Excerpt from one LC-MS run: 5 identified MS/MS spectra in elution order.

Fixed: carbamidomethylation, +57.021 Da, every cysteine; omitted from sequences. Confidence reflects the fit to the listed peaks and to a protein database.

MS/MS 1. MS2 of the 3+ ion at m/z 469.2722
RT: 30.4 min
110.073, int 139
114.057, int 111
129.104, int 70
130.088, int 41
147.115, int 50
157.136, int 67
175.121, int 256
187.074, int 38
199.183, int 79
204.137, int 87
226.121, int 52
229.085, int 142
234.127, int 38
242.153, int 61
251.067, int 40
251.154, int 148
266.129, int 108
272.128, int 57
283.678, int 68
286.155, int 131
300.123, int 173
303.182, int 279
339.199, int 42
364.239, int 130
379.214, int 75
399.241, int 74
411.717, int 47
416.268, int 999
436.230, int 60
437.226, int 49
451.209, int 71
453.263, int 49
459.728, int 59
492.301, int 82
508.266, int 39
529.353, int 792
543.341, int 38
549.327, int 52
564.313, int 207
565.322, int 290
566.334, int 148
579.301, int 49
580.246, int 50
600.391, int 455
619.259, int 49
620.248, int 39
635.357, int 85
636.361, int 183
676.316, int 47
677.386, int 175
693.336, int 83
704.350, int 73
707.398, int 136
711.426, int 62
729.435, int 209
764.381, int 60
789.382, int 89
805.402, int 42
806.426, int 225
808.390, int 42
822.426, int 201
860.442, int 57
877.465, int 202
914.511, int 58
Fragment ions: 175.12 -> y1 | 303.18 -> y2 | 416.27 -> y3 | 529.35 -> y4 | 600.39 -> y5 | 729.44 -> y6 | 914.51 -> y8 | 364.24 -> b3 | 492.30 -> b4 | 549.33 -> b5 | 677.39 -> b6 | 339.20 -> b6²⁺ | 806.43 -> b7 | 877.47 -> b8 | 286.16 -> y2-NH3 | 399.24 -> y3-NH3 | 711.43 -> y6-H2O | 860.44 -> b8-NH3 | 199.18 -> a2 | 242.15 -> LQ internal | 251.15 -> LH internal | 266.13 -> HQ internal | 379.21 -> LHQ internal | 451.21 -> HQGQ internal | 110.07 -> imm(H)
Sequences that fit:
1. ILHQGQEAILQR 95%
Elemental formula: C61H104N20O18
Explained intensity: 60%
Protein: m7GpppX diphosphatase (DCPS, Q96C86)

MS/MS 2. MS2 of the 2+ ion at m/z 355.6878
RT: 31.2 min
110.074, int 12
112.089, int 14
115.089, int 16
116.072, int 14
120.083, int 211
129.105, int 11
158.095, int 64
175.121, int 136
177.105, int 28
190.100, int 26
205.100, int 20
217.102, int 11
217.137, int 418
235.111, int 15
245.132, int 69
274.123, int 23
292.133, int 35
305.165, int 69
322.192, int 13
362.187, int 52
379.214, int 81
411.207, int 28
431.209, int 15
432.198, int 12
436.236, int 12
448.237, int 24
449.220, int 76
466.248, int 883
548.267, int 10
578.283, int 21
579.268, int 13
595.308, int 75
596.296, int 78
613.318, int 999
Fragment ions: 175.12 -> y1 | 322.19 -> y2 | 379.21 -> y3 | 466.25 -> y4 | 613.32 -> y5 | 245.13 -> b2 | 158.10 -> y1-NH3 | 305.17 -> y2-NH3 | 362.19 -> y3-NH3 | 448.24 -> y4-H2O | 449.22 -> y4-NH3 | 595.31 -> y5-H2O | 596.30 -> y5-NH3 | 217.14 -> a2 | 177.11 -> GF-CO internal | 205.10 -> GF internal | 217.10 -> FS-H2O internal | 235.11 -> FS internal | 274.12 -> FSG-H2O internal | 292.13 -> FSG internal | 112.09 -> imm(R-NH3) | 120.08 -> imm(F)
Sequences that fit:
1. PFSGFR 99%
Elemental formula: C34H47N9O8
Explained intensity: 95%
Protein: m7GpppX diphosphatase (DCPS, Q96C86)

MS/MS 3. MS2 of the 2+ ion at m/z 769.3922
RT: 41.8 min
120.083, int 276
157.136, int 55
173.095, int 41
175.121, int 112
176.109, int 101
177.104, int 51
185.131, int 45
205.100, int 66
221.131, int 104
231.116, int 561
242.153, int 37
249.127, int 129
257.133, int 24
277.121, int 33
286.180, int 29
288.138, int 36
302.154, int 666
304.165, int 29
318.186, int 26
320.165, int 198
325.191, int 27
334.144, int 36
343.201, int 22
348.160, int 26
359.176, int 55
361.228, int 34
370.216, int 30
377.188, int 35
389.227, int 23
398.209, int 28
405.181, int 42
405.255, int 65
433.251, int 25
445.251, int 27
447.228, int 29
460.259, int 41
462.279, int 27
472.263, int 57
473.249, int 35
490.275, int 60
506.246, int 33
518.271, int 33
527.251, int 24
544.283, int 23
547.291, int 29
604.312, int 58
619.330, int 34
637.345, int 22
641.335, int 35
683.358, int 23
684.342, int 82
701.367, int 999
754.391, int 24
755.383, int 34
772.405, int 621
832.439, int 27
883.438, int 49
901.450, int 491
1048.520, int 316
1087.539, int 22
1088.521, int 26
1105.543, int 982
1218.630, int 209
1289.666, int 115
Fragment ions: 175.12 -> y1 | 304.17 -> y2 | 460.26 -> y4 | 547.29 -> y5 | 604.31 -> y6 | 701.37 -> y7 | 772.41 -> y8 | 901.45 -> y9 | 1048.52 -> y10 | 1105.54 -> y11 | 1218.63 -> y12 | 1289.67 -> y13 | 249.13 -> b2 | 320.17 -> b3 | 433.25 -> b4 | 490.28 -> b5 | 637.35 -> b6 | 683.36 -> y7-H2O | 684.34 -> y7-NH3 | 754.39 -> y8-H2O | 755.38 -> y8-NH3 | 883.44 -> y9-H2O | 1087.54 -> y11-H2O | 1088.52 -> y11-NH3 | 231.12 -> b2-H2O | 302.15 -> b3-H2O | 472.26 -> b5-H2O | 619.33 -> b6-H2O | 221.13 -> a2 | 405.26 -> a4 | 462.28 -> a5 | 157.14 -> AL-CO internal | 173.10 -> TA internal | 177.10 -> GF-CO internal | 185.13 -> AL internal | 205.10 -> GF internal | 242.15 -> ALG internal | 277.12 -> FE internal | 286.18 -> TAL internal | 318.19 -> LGF internal | 334.14 -> GFE internal | 343.20 -> TALG internal | 348.16 -> FEA internal | 389.23 -> ALGF internal | 398.21 -> PGSGV internal | 405.18 -> GFEA internal | 447.23 -> LGFE internal | 527.25 -> PGSGVE internal | 120.08 -> imm(F)
Sequences that fit:
1. FTALGFEAPGSGVER 99%
Elemental formula: C69H104N18O22
Explained intensity: 93%
Protein: m7GpppX diphosphatase (DCPS, Q96C86)

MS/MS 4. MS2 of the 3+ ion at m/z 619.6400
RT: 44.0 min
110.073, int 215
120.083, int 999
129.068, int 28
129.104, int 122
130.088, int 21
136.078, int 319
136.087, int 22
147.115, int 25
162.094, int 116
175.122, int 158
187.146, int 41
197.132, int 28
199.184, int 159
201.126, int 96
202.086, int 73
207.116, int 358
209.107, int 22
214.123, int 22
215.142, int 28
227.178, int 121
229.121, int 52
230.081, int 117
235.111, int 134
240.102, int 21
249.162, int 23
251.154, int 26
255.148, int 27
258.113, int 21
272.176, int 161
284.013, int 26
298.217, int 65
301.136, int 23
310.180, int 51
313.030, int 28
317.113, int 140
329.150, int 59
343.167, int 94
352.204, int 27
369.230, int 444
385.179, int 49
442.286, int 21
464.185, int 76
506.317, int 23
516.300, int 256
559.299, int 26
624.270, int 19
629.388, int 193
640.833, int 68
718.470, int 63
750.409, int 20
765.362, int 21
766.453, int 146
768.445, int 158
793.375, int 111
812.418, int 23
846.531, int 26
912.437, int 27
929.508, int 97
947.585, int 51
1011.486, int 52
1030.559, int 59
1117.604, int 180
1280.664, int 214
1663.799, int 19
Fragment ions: 175.12 -> y1 | 272.18 -> y2 | 369.23 -> y3 | 516.30 -> y4 | 629.39 -> y5 | 766.45 -> y6 | 929.51 -> y7 | 1030.56 -> y8 | 1117.60 -> y9 | 559.30 -> y9²⁺ | 1280.66 -> y10 | 640.83 -> y10²⁺ | 235.11 -> b2 | 464.19 -> b4 | 793.38 -> b13²⁺ | 255.15 -> y2-NH3 | 352.20 -> y3-NH3 | 207.12 -> a2 | 201.13 -> DI-CO internal | 202.09 -> SN internal | 229.12 -> DI internal | 230.08 -> ND internal | 251.15 -> HL internal | 301.14 -> YH internal | 317.11 -> SND internal | 343.17 -> NDI internal | 110.07 -> imm(H) | 120.08 -> imm(F) | 136.08 -> imm(Y)
Sequences that fit:
1. FSNDIYSTYHLFPPR 99%
Elemental formula: C88H121N21O24
Explained intensity: 75%
Protein: m7GpppX diphosphatase (DCPS, Q96C86)

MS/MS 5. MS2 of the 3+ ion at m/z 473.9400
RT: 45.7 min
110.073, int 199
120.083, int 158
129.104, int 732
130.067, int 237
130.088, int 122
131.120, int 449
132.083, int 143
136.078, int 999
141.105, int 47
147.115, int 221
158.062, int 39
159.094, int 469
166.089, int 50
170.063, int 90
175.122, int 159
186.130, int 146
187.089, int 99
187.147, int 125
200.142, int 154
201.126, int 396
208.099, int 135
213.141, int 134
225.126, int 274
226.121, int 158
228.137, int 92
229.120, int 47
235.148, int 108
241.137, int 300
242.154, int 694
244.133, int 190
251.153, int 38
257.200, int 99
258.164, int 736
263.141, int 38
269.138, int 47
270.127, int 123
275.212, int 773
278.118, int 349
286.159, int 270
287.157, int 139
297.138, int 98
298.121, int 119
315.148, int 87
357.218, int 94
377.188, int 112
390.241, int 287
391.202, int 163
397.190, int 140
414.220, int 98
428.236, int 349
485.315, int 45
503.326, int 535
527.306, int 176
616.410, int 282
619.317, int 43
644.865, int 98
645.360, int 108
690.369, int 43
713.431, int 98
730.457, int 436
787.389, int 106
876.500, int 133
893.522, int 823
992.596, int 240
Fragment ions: 147.12 -> y1 | 275.21 -> y2 | 390.24 -> y3 | 503.33 -> y4 | 616.41 -> y5 | 730.46 -> y6 | 893.52 -> y7 | 992.60 -> y8 | 242.15 -> b2 | 428.24 -> b3 | 527.31 -> b4 | 690.37 -> b5 | 129.10 -> y1-H2O | 130.09 -> y1-NH3 | 257.20 -> y2-H2O | 485.32 -> y4-H2O | 713.43 -> y6-NH3 | 357.22 -> y6-NH3²⁺ | 876.50 -> y7-NH3 | 644.87 -> y10-H2O²⁺ | 645.36 -> y10-NH3²⁺ | 225.13 -> b2-NH3 | 787.39 -> b6-NH3 | 200.14 -> NI-CO internal | 201.13 -> LD-CO internal | 228.14 -> NI internal | 229.12 -> LD internal | 235.15 -> VY-CO internal | 244.13 -> DK internal | 258.16 -> WV-CO internal | 263.14 -> VY internal | 278.12 -> YN internal | 286.16 -> WV internal | 287.16 -> QW-CO internal | 315.15 -> QW internal | 377.19 -> VYN internal | 391.20 -> YNI internal | 414.22 -> QWV internal | 136.08 -> imm(Y) | 159.09 -> imm(W)
Sequences that fit:
1. IQWVYNILDKK 99%
Elemental formula: C68H106N16O17
Explained intensity: 77%
Protein: m7GpppX diphosphatase (DCPS, Q96C86)

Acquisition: Species of origin: Homo sapiens. How were the ions fragmented? By HCD.